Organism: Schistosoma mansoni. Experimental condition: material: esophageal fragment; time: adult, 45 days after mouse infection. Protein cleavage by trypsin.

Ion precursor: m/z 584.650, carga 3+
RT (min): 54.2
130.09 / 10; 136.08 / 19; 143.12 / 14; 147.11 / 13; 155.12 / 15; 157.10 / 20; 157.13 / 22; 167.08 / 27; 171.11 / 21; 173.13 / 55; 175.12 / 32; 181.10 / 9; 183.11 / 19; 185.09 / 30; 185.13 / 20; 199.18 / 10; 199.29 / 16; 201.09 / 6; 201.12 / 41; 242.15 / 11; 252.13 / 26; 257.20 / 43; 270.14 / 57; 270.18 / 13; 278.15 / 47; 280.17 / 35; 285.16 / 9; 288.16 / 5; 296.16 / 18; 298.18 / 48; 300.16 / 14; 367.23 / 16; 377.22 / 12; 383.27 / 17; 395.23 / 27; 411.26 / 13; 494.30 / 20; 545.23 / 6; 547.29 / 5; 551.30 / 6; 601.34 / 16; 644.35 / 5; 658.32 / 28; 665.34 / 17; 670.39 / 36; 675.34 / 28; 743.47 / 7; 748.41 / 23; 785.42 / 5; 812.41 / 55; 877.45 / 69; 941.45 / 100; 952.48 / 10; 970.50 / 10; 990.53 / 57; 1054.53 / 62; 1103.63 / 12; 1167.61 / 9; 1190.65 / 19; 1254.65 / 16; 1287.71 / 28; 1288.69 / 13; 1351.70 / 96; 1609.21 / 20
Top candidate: ISSIPSLIEFNTM[+15.9949]KR - near certain, 99%
Mods: oxidation on M13 | Monoisotopic mass: 1750.9288 Da | Explained intensity: 56% | Backbone bonds with an ion: 11 of 14 | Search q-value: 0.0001 | Protein: Thioredoxin domain-containing protein 17 (c5482_g1_i1, A0A146MGD6) | Residues: 90-104 | Species: Schistosoma mansoni | Precursor neutral mass: 1750.928 Da
Identified fragments: 175.12 -> y1, 551.30 -> y4, 665.34 -> y5, 812.41 -> y6, 941.45 -> y7, 1054.53 -> y8, 1167.61 -> y9, 1254.65 -> y10, 1351.70 -> y11, 201.12 -> b2, 288.16 -> b3, 601.34 -> y5-CH4SO, 748.41 -> y6-CH4SO, 877.45 -> y7-CH4SO, 990.53 -> y8-CH4SO, 1103.63 -> y9-CH4SO, 1190.65 -> y10-CH4SO, 1287.71 -> y11-CH4SO, 183.11 -> b2-H2O, 270.14 -> b3-H2O, 173.13 -> a2, 280.17 -> internal SIP-H2O, 298.18 -> internal SIP, 411.26 -> internal IPSL